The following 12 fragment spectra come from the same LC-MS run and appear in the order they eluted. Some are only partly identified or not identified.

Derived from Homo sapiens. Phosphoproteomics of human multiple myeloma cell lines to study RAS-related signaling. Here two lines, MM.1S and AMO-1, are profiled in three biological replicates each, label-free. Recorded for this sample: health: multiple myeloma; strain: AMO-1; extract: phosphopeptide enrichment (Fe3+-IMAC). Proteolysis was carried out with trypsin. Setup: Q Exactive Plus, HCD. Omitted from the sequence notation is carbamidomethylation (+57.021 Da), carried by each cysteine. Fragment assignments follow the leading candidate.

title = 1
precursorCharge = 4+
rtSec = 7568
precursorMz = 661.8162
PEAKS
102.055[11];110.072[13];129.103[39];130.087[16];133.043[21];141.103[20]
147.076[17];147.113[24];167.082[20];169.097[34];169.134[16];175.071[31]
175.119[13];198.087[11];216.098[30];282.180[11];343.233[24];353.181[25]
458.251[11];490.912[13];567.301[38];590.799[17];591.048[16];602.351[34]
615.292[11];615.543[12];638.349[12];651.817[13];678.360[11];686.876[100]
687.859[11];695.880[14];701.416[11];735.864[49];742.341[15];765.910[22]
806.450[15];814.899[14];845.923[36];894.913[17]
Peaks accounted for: 175.12 (y1 +R), 567.30 (y5), 651.82 (y11^2), 735.86 (y13^2 +PA), 490.91 (y13^3), 814.90 (y15^2 +SA), 894.91 (y16^2 +C), 175.07 (b2 +SS), 742.34 (b8), 638.35 (y12-98^2), 686.88 (y13-98^2), 765.91 (y15-98^2), 845.92 (y16-98^2), 147.08 (a2), 141.10 (int(PA-28)), 169.10 (int(PA)), 198.09 (int(SQ-18)), 216.10 (int(SQ)), 282.18 (int(PAI)), 353.18 (int(PSPA)), 110.07 (immonium H), 133.04 (immonium C(cam))
Best candidate: SSSQPSPAICSAPATLTPRS[Phospho]PHASR selected as M+1, doubtful; else SSSQPSPAICSAPATLT[Phospho]PRSPHASR selected as M+1, doubtful; else SSSQPSPAICSAPAT[Phospho]LTPRSPHASR selected as M+1, doubtful
Same sequence; the site is what is uncertain.
Organism: Homo sapiens
Observed mass: 2643.236 Da (M+1 peak)

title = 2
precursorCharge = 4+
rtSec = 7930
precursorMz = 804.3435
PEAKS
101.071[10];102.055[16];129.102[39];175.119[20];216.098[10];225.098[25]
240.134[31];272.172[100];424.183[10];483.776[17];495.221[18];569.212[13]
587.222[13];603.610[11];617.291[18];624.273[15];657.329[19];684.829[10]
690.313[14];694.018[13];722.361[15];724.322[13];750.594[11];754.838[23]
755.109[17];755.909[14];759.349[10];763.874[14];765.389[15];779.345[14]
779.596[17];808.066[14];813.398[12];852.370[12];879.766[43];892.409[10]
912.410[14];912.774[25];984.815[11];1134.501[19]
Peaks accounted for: 690.31 (y6), 1134.50 (y11), 722.36 (y14^2 +PVI), 603.61 (y17^3 +PST[Phospho]), 225.10 (b2 +SH), 587.22 (b6), 129.10 (y1-18), 763.87 (y15-98^2), 569.21 (b6-18), 779.60 (precursor-98^4), 102.06 (immonium E)
Best candidate: SHMSGSPGPGGS[Phospho]NTAPST[Phospho]PVIGGSDKPGMEEK selected as M+1, doubtful; else SHMSGSPGPGGSNT[Phospho]APST[Phospho]PVIGGSDKPGMEEK selected as M+1, doubtful; else SHMSGSPGPGGSNTAPS[Phospho]T[Phospho]PVIGGSDKPGMEEK selected as M+1, doubtful; else SHMSGS[Phospho]PGPGGSNTAPST[Phospho]PVIGGSDKPGMEEK selected as M+1, doubtful
Same sequence; the site is what is uncertain.
Observed mass: 3213.345 Da (M+1 peak)

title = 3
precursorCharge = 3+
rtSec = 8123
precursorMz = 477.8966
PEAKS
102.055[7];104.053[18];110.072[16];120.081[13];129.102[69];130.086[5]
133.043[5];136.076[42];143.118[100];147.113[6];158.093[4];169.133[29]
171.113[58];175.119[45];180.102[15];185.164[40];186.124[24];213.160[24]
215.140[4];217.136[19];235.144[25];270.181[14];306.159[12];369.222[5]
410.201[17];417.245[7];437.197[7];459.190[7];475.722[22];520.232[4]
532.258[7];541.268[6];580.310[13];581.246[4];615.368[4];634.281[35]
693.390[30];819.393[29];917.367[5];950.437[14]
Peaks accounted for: 175.12 (y1 +R), 306.16 (y2 +M), 437.20 (y3 +M), 917.37 (y7), 459.19 (y7^2), 581.25 (y9^2 +LM), 171.11 (b2 +AV), 270.18 (b3 +V), 158.09 (y1-17), 520.23 (y4-98), 634.28 (y5-98), 819.39 (y7-98), 410.20 (y7-98^2), 950.44 (y8-98), 475.72 (y8-98^2), 532.26 (y9-98^2), 143.12 (a2), 185.16 (int(VL-28)), 186.12 (int(GK)), 213.16 (int(VL)), 104.05 (immonium M)
Best candidate: AVVLMGKNT[Phospho]MMR selected as M+1, confident
Organism: Homo sapiens
Observed mass: 1430.668 Da (M+1 peak)

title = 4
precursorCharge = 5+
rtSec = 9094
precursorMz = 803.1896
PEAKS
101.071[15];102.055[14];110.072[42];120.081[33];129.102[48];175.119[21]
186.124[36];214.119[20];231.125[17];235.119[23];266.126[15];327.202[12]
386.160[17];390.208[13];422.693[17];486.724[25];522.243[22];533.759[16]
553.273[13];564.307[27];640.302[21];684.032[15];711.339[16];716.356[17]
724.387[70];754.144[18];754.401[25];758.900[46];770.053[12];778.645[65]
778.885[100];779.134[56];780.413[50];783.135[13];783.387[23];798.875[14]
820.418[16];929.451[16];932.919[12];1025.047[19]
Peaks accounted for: 175.12 (y1 +R), 929.45 (y9), 533.76 (y10^2 +H), 716.36 (y20^3), 422.69 (b7^2), 486.72 (b8^2 +Q), 522.24 (b9^2 +A), 932.92 (b18^2), 1025.05 (y20-98^2), 783.39 (precursor-98^5), 101.07 (immonium Q), 102.06 (immonium E), 110.07 (immonium H)
Best candidate: GQHHQQQQAAGGSESHPVPPTAPLT[Phospho]PLLHGEGASQQPR selected as M+1, tentative; else GQHHQQQQAAGGSESHPVPPT[Phospho]APLTPLLHGEGASQQPR selected as M+1, doubtful
Same sequence; the site is what is uncertain.
Observed mass: 4010.912 Da (M+1 peak)

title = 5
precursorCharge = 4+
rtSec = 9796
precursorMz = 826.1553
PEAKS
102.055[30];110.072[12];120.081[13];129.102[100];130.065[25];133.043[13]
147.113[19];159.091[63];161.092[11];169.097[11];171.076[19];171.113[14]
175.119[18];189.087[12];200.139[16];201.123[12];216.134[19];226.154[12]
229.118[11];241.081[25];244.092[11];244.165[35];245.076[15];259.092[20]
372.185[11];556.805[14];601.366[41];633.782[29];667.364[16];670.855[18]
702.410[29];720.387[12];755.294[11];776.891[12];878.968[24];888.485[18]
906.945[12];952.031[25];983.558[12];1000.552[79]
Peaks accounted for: 147.11 (y1 +K), 244.17 (y2 +P), 601.37 (y6), 201.12 (y6^3), 702.41 (y7 +T), 888.49 (y8 +W), 952.03 (y17^2), 1000.55 (y18^2 +P), 667.36 (y18^3), 216.13 (b2 +SK), 755.29 (b7), 129.10 (y1-18), 226.15 (y2-18), 670.86 (y12-18^2), 372.19 (b4-98), 161.09 (int(TS-28)), 171.08 (int(TS-18)), 189.09 (int(TS)), 200.14 (int(AK)), 241.08 (int(EE-18)), 259.09 (int(EE)), 102.06 (immonium E), 133.04 (immonium C(cam)), 159.09 (immonium W)
Best candidate: SKSS[Phospho]PTSPTSCTPPPRPPVLEEWTSAAKPK selected as M+1, tentative; else SKSSPTS[Phospho]PTSCTPPPRPPVLEEWTSAAKPK selected as M+1, doubtful; else SKS[Phospho]SPTSPTSCTPPPRPPVLEEWTSAAKPK selected as M+1, doubtful
Same sequence; the site is what is uncertain.
Organism: Homo sapiens
Observed mass: 3300.592 Da (M+1 peak)

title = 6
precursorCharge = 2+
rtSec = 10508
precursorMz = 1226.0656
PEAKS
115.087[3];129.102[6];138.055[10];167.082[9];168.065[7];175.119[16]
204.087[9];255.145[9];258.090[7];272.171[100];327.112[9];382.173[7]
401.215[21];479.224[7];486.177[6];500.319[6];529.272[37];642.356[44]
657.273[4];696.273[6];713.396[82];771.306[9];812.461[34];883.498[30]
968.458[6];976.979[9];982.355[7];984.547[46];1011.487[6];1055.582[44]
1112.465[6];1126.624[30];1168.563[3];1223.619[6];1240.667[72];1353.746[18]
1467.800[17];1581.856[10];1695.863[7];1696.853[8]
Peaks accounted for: 175.12 (y1 +R), 272.17 (y2 +P), 401.22 (y3 +E), 529.27 (y4 +Q), 642.36 (y5 +L), 713.40 (y6 +A), 812.46 (y7 +V), 883.50 (y8 +A), 984.55 (y9 +T), 1055.58 (y10 +A), 1126.62 (y11 +A), 1240.67 (y12 +N), 1353.75 (y13 +I), 1467.80 (y14 +N), 1695.86 (y16 +NN), 976.98 (y18^2 +PC), 255.15 (y2-17), 968.46 (y18-17^2), 1011.49 (y19-98^2), 657.27 (b7-98), 771.31 (b8-98), 1112.47 (b11-98), 258.09 (int(PC)), 486.18 (int(PCNN)), 1696.85 (y16 M+1)
Best candidate: ASTAS[Phospho]PCNNNINAATAVALQEPR selected as M+1, fairly confident
Organism: Homo sapiens
Observed mass: 2450.117 Da (M+1 peak)

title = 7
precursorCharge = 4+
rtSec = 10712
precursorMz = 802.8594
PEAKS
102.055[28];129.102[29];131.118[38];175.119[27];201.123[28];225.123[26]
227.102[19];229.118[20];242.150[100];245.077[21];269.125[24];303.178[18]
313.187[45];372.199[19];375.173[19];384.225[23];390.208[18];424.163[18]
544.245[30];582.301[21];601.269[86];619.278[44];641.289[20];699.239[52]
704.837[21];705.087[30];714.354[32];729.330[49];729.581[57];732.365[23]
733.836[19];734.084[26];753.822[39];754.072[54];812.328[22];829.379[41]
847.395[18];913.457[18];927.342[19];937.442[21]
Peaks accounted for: 175.12 (y1 +R), 303.18 (y3 +AG), 699.24 (y7), 812.33 (y8 +L), 927.34 (y9 +D), 242.15 (b2 +LQ), 313.19 (b3 +A), 384.23 (b4 +A), 372.20 (y4-98), 544.25 (y6-98), 601.27 (y7-98), 714.35 (y8-98), 829.38 (y9-98), 225.12 (b2-17), 201.12 (int(SL)), 227.10 (int(EP)), 229.12 (int(LD)), 245.08 (int(DE)), 269.13 (int(PGN)), 102.06 (immonium E)
Best candidate: LQAALDDEEAGGRPAMEPGNGSLDLGGDS[Phospho]AGR selected as M+2, leaning; else LQAALDDEEAGGRPAMEPGN[Deamidated]GSLDLGGDS[Phospho]AGR selected as M+1, doubtful
A deamidated peptide is hard to tell from a heavier isotope of the unmodified one.
Organism: Homo sapiens
Observed mass: 3207.408 Da (M+2 peak)

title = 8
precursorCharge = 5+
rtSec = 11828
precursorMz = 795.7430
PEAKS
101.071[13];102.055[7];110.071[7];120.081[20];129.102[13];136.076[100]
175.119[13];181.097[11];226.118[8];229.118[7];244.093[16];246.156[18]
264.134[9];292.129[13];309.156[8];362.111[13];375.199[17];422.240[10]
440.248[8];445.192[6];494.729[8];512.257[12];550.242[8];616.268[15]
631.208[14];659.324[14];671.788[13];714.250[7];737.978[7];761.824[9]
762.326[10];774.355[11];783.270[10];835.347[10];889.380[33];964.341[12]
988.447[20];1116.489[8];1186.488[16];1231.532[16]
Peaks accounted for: 175.12 (y1 +R), 246.16 (y2 +A), 375.20 (y3 +E), 512.26 (y4 +H), 659.32 (y5 +F), 774.36 (y6 +D), 889.38 (y7 +D), 445.19 (y7^2), 988.45 (y8 +V), 494.73 (y8^2), 1231.53 (y10 +DQ), 616.27 (y10^2), 761.82 (y12^2 +YQ), 835.35 (y21^3), 226.12 (b3 +AGP), 440.25 (b5 +TL), 1186.49 (b12), 550.24 (y9-17^2), 671.79 (y11-17^2), 309.16 (b4-18), 422.24 (b5-18), 101.07 (a2), 229.12 (int(DL)), 244.09 (int(EN)), 264.13 (int(YQ-28)), 292.13 (int(YQ)), 362.11 (int(PPS[Phospho])), 631.21 (int(PPS[Phospho]PGD)), 102.06 (immonium E), 110.07 (immonium H), 120.08 (immonium F), 136.08 (immonium Y), 762.33 (y12^2 M+1)
Best candidate: AGPTLTDENGDDLGLPPS[Phospho]PGDTSYYQDQVDDFHEAR selected as M+2, leaning; else AGPTLTDENGDDLGLPPSPGDTS[Phospho]YYQDQVDDFHEAR selected as M+2, doubtful; else AGPTLTDENGDDLGLPPSPGDT[Phospho]SYYQDQVDDFHEAR selected as M+2, doubtful
Same sequence; the site is what is uncertain.
Organism: Homo sapiens
Observed mass: 3973.679 Da (M+2 peak)

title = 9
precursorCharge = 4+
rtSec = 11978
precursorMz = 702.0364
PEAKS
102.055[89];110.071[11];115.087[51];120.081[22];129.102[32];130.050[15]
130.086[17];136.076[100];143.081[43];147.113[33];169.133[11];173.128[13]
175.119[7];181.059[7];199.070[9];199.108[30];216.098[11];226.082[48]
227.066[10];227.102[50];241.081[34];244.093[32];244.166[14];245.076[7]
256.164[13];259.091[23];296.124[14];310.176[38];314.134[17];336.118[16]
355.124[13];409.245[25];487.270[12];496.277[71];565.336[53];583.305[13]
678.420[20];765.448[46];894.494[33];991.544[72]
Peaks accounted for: 147.11 (y1 +K), 310.18 (y2 +Y), 409.25 (y3 +V), 565.34 (y5 +GV), 678.42 (y6 +L), 765.45 (y7 +S), 894.49 (y8 +E), 991.54 (y9 +P), 496.28 (y9^2), 143.08 (b2 +AA), 129.10 (y1-18), 130.09 (y1-17), 487.27 (y9-18^2), 115.09 (a2), 199.11 (int(EP-28)), 216.10 (int(EN-28)), 226.08 (int(EN-18)), 227.10 (int(EP)), 241.08 (int(EE-18)), 244.09 (int(EN)), 256.16 (int(GVV)), 259.09 (int(EE)), 296.12 (int(PES-18)), 314.13 (int(PES)), 336.12 (int(YGD)), 583.31 (int(PESLGV)), 102.06 (immonium E), 136.08 (immonium Y)
Best candidate: AAYGDLS[Phospho]S[Phospho]EEEEENEPESLGVVYK selected as M+1, leaning; else AAY[Phospho]GDLS[Phospho]SEEEEENEPESLGVVYK selected as M+1, doubtful; else AAY[Phospho]GDLSS[Phospho]EEEEENEPESLGVVYK selected as M+1, doubtful
Same sequence; the site is what is uncertain.
Organism: Homo sapiens
Observed mass: 2804.116 Da (M+1 peak)

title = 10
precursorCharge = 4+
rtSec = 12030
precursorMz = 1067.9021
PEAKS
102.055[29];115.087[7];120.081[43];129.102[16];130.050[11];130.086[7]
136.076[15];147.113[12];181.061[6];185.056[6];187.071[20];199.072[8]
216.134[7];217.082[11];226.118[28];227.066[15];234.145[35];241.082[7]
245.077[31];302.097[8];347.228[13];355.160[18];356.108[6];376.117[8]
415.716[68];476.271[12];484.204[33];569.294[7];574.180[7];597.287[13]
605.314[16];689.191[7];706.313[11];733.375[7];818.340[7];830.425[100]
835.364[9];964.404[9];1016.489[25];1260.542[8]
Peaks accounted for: 147.11 (y1 +K), 234.15 (y2 +S), 347.23 (y3 +I), 476.27 (y4 +E), 605.31 (y5 +E), 733.38 (y6 +Q), 830.43 (y7 +P), 415.72 (y7^2), 1016.49 (y9 +GE), 706.31 (b5), 835.36 (b6 +E), 964.40 (b7 +E), 129.10 (y1-18), 130.09 (y1-17), 216.13 (y2-18), 187.07 (int(EG)), 217.08 (int(ED-28)), 226.12 (int(PQ)), 227.07 (int(ED-18)), 245.08 (int(ED)), 302.10 (int(DEG)), 355.16 (int(EPQ)), 376.12 (int(MED)), 484.20 (int(EPQE)), 597.29 (int(PQEEI)), 102.06 (immonium E), 120.08 (immonium F), 136.08 (immonium Y)
Best candidate: QREYEEEDDDDDEYDS[Phospho]EMEDFIEDEGEPQEEISK selected as M+2, leaning; else QREYEEEDDDDDEY[Phospho]DSEMEDFIEDEGEPQEEISK selected as M+2, doubtful
Same sequence; the site is what is uncertain.
Organism: Homo sapiens
Observed mass: 4267.579 Da (M+2 peak)

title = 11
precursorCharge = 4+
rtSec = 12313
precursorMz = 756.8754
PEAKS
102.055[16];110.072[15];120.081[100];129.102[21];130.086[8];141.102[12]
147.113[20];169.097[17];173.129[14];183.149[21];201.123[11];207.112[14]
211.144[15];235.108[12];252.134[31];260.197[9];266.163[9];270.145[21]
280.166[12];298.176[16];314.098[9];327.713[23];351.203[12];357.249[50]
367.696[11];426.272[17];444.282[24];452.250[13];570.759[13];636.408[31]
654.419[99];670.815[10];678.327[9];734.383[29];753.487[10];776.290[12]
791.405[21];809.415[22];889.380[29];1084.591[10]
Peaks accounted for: 147.11 (y1 +K), 260.20 (y2 +L), 357.25 (y3 +P), 444.28 (y4 +S), 654.42 (y6 +PL), 327.71 (y6^2), 753.49 (y7 +V), 1084.59 (y10 +DDT), 266.16 (b2 +HK), 776.29 (b6), 889.38 (b7 +I), 129.10 (y1-18), 130.09 (y1-17), 426.27 (y4-18), 636.41 (y6-18), 678.33 (b6-98), 791.41 (b7-98), 570.76 (b10-18^2), 670.82 (b12-18^2), 141.10 (int(PA-28)), 169.10 (int(PA)), 173.13 (int(TV-28)), 183.15 (int(IP-28)), 201.12 (int(TV)), 207.11 (int(FS-28)), 211.14 (int(IP)), 235.11 (int(FS)), 252.13 (int(PAT-18)), 270.15 (int(PAT)), 280.17 (int(TVP-18)), 298.18 (int(TVP)), 102.06 (immonium E), 110.07 (immonium H), 120.08 (immonium F)
Best candidate: HKS[Phospho]DVEIPATVTAFSFEDDTVPLSPLK selected as M+1, leaning; else HKSDVEIPATVTAFS[Phospho]FEDDTVPLSPLK selected as M+1, doubtful
Same sequence; the site is what is uncertain.
Observed mass: 3023.472 Da (M+1 peak)

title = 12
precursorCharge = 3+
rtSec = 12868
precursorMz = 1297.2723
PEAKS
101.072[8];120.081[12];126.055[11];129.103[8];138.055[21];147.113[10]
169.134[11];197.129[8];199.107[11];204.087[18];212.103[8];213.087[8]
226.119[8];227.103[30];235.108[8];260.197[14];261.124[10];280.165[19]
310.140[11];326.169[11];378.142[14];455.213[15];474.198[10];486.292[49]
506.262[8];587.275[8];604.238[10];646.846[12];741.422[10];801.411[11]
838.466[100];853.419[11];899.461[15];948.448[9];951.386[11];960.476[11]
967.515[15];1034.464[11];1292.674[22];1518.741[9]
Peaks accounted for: 147.11 (y1 +K), 260.20 (y2 +L), 486.29 (y4 +PE), 741.42 (y7 +PSA), 838.47 (y8 +P), 967.52 (y9 +E), 1292.67 (y12 +PEV), 646.85 (y12^2), 1518.74 (y14 +PE), 948.45 (y17^2 +PVT[Phospho]), 1034.46 (b8), 129.10 (y1-18), 801.41 (y15-98^2), 899.46 (y17-98^2), 474.20 (b4-18), 587.28 (b5-18), 235.11 (a2), 169.13 (int(PV-28)), 197.13 (int(PV)), 199.11 (int(EP-28)), 227.10 (int(EP)), 326.17 (int(EPV)), 378.14 (int(PVT[Phospho])), 455.21 (int(EEPV)), 604.24 (int(PVT[Phospho]PE)), 101.07 (immonium Q), 120.08 (immonium F)
Best candidate: DFQTLENWMLQTLNEEPVT[Phospho]PEPEVEPPSAPELK selected as M+2, leaning; else DFQTLENWMLQTLN[Deamidated]EEPVT[Phospho]PEPEVEPPSAPELK selected as M+1, doubtful
A deamidated peptide is hard to tell from a heavier isotope of the unmodified one.
Organism: Homo sapiens
Observed mass: 3888.795 Da (M+2 peak)